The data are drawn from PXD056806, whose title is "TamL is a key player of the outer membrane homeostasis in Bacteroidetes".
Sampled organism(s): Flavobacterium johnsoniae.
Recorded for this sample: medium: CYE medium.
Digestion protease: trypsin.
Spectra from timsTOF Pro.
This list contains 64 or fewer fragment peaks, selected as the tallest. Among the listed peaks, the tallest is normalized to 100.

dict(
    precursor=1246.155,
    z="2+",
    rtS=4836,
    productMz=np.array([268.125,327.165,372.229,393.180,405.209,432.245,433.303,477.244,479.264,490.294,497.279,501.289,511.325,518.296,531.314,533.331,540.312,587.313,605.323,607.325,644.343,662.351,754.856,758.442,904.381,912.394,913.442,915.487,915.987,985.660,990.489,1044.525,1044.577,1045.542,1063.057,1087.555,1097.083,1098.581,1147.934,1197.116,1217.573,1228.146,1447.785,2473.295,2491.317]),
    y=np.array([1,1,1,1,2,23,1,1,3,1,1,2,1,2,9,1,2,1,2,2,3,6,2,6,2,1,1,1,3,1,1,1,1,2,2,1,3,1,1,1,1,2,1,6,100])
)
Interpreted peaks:
432.245  y4
531.314  y5
758.442  y7
1447.785  y13
915.487  y17²⁺
518.296  b5
662.351  b7
1087.555  y21-H2O²⁺
587.313  b6-H2O
644.343  b7-H2O
2491.317  precursor
393.180  int. SAFS
915.987  y17²⁺ M+1
Putative peptide: VISAFSGPADVNSFDLINIVPSTK
Certainty: very likely
Runners-up: none close
Modified residues: none
Matched intensity: 75%
Bond coverage: 6 of 23
Source protein: Phenylalanine-4-hydroxylase (SAMN05444388_11391, A0A1M5UBZ9)
Position in protein: 461-484
Measured neutral mass: 2490.295 Da